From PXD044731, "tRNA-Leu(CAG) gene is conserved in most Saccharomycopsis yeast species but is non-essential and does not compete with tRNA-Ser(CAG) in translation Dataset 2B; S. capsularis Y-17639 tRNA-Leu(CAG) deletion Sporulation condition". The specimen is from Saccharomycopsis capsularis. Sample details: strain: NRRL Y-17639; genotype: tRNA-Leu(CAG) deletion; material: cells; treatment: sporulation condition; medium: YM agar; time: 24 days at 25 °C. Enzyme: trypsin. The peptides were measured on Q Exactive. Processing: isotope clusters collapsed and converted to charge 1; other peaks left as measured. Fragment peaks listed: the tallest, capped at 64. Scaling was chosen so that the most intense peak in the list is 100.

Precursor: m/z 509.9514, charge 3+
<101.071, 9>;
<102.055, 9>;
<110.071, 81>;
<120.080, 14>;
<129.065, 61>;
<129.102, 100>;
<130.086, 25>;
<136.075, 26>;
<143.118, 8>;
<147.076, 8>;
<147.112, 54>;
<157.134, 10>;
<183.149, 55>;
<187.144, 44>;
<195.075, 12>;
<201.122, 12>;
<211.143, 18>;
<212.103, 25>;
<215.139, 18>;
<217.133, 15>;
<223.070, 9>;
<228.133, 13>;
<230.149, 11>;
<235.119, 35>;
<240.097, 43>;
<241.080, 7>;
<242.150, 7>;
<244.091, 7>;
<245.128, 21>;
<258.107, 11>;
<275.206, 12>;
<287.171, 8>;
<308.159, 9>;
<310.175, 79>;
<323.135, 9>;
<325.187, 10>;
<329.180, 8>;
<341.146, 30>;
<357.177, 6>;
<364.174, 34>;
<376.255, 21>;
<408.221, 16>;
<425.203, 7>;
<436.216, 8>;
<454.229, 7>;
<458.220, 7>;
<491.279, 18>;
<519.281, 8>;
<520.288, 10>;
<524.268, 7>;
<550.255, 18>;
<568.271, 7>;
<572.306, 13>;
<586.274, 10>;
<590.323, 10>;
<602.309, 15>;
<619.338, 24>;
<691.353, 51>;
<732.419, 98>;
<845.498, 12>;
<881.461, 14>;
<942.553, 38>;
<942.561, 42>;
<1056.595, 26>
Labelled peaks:
* 101.071 = immonium Q
* 102.055 = a1
* 129.102 = y1-H2O
* 130.086 = y1-NH3
* 147.112 = y1
* 240.097 = b2-H2O
* 241.080 = b2-NH3
* 258.107 = b2
* 275.206 = y2
* 310.175 = y5++
* 325.187 = LNP internal
* 329.180 = TLN internal
* 341.146 = b3-H2O
* 357.177 = IQD internal
* 376.255 = y3
* 454.229 = b4-H2O
* 458.220 = IQDT internal
* 491.279 = y4
* 520.288 = y9-NH3++
* 568.271 = b5-H2O
* 586.274 = b5
* 602.309 = y5-NH3
* 619.338 = y5
* 732.419 = y6
* 845.498 = y7
* 942.561 = y8
* 1056.595 = y9
Putative peptide: EQTLNPIIQDTKK
Confidence: firm
Modified residues: none
Calculated mass: 1526.8304 Da
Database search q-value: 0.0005
Protein: Inorganic pyrophosphatase (DASC09_063420, A0AAV5QVN7)
Position in protein: 63-75
Observed mass: 1526.832 Da
Residues the ladder does not order: E1-Q2, T3-L4